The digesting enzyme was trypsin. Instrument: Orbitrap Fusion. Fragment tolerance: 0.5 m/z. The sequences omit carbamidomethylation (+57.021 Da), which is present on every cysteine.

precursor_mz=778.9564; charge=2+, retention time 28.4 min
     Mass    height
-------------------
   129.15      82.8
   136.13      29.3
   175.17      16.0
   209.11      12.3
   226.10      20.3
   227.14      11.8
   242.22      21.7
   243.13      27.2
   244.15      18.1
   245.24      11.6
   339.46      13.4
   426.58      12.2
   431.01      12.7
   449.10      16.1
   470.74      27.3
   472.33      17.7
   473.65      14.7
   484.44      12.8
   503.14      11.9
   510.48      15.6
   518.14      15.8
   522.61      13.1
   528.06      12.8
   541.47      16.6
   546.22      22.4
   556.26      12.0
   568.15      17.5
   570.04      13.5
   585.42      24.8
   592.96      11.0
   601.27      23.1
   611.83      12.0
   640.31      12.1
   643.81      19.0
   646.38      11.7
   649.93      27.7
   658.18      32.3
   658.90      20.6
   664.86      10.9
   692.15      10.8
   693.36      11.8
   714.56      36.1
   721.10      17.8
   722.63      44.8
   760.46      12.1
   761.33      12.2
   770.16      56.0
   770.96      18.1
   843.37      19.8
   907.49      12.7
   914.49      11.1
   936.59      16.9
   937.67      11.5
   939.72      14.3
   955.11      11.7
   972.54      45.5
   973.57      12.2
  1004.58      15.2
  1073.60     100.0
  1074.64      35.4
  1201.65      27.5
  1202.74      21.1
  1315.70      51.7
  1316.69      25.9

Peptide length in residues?
13 residues.

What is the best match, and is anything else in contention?
LKNKTEEEIALLR
Match confidence: confident, 99%

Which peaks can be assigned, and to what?
175.17 y1, 242.22 b2, 472.33 y4, 484.44 b4, 585.42 b5 or y5, 658.18 y11^2+, 714.56 y6, 722.63 y12^2+, 770.16 precursor-H2O^2+, 843.37 y7 or b7, 972.54 y8, 973.57 y8 isotope, 1073.60 y9, 1074.64 y9 isotope, 1201.65 y10, 1202.74 y10 isotope, 1315.70 y11, 1316.69 y11 isotope

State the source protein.
Eukaryotic translation initiation factor 3 subunit L (Q8H152), residues 155 to 167 (shared; other genes: 7).

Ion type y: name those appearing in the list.
y1, y4, y6, y8, y9, y10, y11 and y12.

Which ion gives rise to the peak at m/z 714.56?
At m/z 714.56: y6, corresponding to the last 6 residues (EIALLR), charge 1+.

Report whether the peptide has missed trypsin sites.
2 (after K2 and K4).